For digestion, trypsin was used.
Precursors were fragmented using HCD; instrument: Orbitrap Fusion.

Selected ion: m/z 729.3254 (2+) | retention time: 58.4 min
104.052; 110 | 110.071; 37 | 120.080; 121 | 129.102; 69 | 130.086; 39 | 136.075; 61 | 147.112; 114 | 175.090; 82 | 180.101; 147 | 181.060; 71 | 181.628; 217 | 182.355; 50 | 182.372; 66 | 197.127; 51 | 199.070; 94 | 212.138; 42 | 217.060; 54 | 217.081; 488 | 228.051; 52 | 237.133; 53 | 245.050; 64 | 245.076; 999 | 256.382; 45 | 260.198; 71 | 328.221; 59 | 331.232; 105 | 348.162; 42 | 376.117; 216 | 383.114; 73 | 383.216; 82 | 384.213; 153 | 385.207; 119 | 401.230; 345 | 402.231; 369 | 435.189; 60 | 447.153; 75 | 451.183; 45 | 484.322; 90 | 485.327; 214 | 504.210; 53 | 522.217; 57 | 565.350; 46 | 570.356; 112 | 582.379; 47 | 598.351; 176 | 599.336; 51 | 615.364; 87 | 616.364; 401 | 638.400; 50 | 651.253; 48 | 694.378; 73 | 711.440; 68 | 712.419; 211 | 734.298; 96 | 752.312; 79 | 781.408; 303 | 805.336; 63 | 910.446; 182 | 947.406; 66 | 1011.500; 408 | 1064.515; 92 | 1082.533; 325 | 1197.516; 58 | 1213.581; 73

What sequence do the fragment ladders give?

Given a precursor m/z of 729.3254 and a charge of 2+, the neutral mass equals 1456.636 Da.

The y series is read from the C-terminus and starts from water plus a proton (19.018):
y1 147.112: +128.094 = K
y2 260.198: +113.086 = L/I
y3 331.232: +71.034 = A
y? 694.378: +363.146 = an unread stretch
y? 781.408: +87.030 = S
y? 910.446: +129.038 = E
y? 1011.500: +101.054 = T
y? 1082.533: +71.033 = A
y? 1213.581: +131.048 = M
Gap between the last y ion and the whole peptide (MH+): 244.06 = a gap that fits D + E (order open)

b ions, from the N-terminus, starting at a proton (1.007):
b2 245.076: +244.069 = a gap that fits D + E, or M(+15.99) + P (order open)
b3 376.117: +131.041 = M
b4 447.153: +71.036 = A

Reading, N- to C-terminus: {244.069}MATES{363.146}ALK (unresolved stretches are given as masses). L stands for leucine or isoleucine, which have the same mass.

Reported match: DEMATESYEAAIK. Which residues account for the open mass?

244.069 Da is DE, whose residues add up to 244.070.
363.146 Da is YEA, whose residues add up to 363.143.
The peptide's calculated mass is 1456.639 Da.

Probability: 0.99
Assigned peaks:
- M immonium, 104.052
- y1-H2O+, 129.102
- y1-NH3+, 130.086
- Y immonium, 136.075
- y1+, 147.112
- a2+, 217.081
- b2+, 245.076
- y2+, 260.198
- y3+, 331.232
- b3+, 376.117
- int EAAI, 385.207
- int YEAA, 435.189
- b4+, 447.153
- int SYEA, 451.183
- y6+, 694.378
- y7+, 781.408
- y8+, 910.446
- y9+, 1011.500
- y10-H2O+, 1064.515
- y10+, 1082.533
- y11+, 1213.581